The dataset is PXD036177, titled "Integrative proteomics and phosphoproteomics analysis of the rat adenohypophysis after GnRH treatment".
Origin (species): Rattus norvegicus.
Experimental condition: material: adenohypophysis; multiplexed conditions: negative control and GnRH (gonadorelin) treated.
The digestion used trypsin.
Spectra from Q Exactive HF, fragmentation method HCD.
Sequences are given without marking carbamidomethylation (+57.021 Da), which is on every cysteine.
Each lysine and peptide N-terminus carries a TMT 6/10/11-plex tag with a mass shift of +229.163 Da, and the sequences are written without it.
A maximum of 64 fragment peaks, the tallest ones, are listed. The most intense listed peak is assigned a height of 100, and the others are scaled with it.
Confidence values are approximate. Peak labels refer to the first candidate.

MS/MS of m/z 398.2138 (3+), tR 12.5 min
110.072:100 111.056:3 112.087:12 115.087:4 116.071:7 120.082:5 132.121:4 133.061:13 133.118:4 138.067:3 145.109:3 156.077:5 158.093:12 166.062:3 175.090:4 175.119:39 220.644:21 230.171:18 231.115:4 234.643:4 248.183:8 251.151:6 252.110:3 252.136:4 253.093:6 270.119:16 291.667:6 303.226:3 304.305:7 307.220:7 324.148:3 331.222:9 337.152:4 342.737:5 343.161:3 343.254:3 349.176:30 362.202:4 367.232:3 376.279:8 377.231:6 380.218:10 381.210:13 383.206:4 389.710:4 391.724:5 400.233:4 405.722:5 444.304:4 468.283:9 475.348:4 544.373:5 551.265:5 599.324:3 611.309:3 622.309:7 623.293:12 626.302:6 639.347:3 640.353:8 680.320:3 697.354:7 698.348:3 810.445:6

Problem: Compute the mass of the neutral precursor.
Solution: M = (m/z − 1.00728) × 3 = 1191.620 Da.

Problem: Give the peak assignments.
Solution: 133.06: y1 +N; 270.12: y2 +H; 383.21: y3 +I; 611.31: y5 +DI; 331.22: b1 +T; 468.28: b2 +H; 234.64: b2^2+; 291.67: b3^2+ +N; 697.35: b4 +D; 349.18: b4^2+; 810.45: b5 +I; 405.72: b5^2+; 252.11: y2-18; 253.09: y2-17; 680.32: b4-17; 303.23: a1; 251.15: int(IH); 343.16: int(NDI); 110.07: Imm-H; 230.17: tag ion

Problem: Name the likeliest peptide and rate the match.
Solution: THNDIIHN
P(correct): 0.99

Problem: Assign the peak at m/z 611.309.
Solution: m/z 611.309 = y5; the last 5 residues (DIIHN), charge 1+.